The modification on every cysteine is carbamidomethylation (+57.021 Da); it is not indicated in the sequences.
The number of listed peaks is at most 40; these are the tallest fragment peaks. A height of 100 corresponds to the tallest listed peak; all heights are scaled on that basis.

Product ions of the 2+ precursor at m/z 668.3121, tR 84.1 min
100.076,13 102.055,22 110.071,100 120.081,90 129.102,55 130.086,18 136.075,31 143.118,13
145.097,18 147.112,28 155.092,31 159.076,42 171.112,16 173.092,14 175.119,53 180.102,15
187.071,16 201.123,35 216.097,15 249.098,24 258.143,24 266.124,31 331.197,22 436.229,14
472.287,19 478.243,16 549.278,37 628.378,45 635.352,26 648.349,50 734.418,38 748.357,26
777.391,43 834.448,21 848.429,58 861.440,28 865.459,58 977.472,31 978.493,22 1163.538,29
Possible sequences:
  ATN(deam)AEAEVAAMTR (near certain)
Calculated mass: 1334.6136 Da | Precursor error: -3.0 ppm | Cleavages seen: 8 of 12 | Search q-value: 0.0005 | Residues whose order the peaks leave open: A1-T2, N3-A4, A10-T12
Fragment matches: 175.119 -> y(1) | 478.243 -> y(4) | 549.278 -> y(5) | 648.349 -> y(6) | 777.391 -> y(7) | 848.429 -> y(8) | 977.472 -> y(9) | 1163.538 -> y(11) | 173.092 -> b(2) | 145.097 -> a(2) | 102.055 -> immonium E

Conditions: Organism(s): Schistosoma mansoni. Experimental condition: material: male head; time: adult, 45 days after mouse infection; sex: male. Protease for the digest: trypsin.